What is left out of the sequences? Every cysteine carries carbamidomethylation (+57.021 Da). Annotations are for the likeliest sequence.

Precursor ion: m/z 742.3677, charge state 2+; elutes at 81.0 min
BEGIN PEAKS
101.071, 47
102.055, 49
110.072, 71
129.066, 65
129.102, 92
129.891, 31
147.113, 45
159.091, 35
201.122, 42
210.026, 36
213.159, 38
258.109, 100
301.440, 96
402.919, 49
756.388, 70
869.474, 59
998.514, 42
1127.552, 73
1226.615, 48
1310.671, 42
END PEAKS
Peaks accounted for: 147.11 is y(1) +K; 756.39 is y(6); 869.47 is y(7) +I; 998.51 is y(8) +E; 1127.55 is y(9) +E; 1226.62 is y(10) +V; 129.07 is b(2) +GA; 258.11 is b(3) +E; 129.10 is y(1)-H2O; 101.07 is a(2); 102.06 is imm(E); 110.07 is imm(H)
Leading candidate: GAEVEEILEHTEK
Probability: 0.99
Competing matches: none found
Modifications: none | Formula: C63H102N16O25 | Theoretical neutral mass: 1482.7202 Da | Precursor error: +0.4 ppm | Backbone bonds with an ion: 7 of 12 | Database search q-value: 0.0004 | Observed mass: 1482.721 Da

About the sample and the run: Organism(s): Sus scrofa domesticus. The proteins had been digested by trypsin. Recorded with HCD fragmentation (instrument: Q Exactive HF).